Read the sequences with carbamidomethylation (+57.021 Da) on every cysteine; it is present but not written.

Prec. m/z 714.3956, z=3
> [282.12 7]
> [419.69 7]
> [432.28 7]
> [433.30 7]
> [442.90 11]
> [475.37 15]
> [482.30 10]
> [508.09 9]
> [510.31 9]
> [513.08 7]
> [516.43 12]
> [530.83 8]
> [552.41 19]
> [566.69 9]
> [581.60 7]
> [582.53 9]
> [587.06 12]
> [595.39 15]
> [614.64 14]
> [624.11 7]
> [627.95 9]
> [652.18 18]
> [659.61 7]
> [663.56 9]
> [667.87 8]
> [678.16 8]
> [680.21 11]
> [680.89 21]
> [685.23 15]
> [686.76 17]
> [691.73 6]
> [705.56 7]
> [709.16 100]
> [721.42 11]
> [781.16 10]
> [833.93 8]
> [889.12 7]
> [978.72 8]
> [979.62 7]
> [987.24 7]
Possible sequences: {"VDLLNITPLALSGLSETEAGK": "90%"}
Modifications: none; Calculated monoisotopic mass: 2140.1627 Da; Error: +1.1 ppm; Cleavages seen: 3 of 20; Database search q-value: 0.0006; From protein: Formylmethanofuran dehydrogenase subunit C (Mext_1824, A0ABF7PFK3); Neutral mass: 2140.165 Da
Fragment matches:
582.53  b11++
686.76  y14++
721.42  y7

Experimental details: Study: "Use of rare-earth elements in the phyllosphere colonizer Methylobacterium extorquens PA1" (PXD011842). The sample material stems from Methylorubrum extorquens PA1. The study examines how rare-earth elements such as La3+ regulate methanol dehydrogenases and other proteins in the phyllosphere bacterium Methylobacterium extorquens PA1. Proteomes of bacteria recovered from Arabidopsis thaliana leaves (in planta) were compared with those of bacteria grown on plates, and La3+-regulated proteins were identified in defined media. Experimental condition: strain: PA1; material: bacterial cells; setting: in planta (Arabidopsis thaliana phyllosphere). Proteins were proteolysed with trypsin. Acquisition details: instrument Orbitrap Fusion, fragmentation HCD. Fragment tolerance: 0.5 m/z.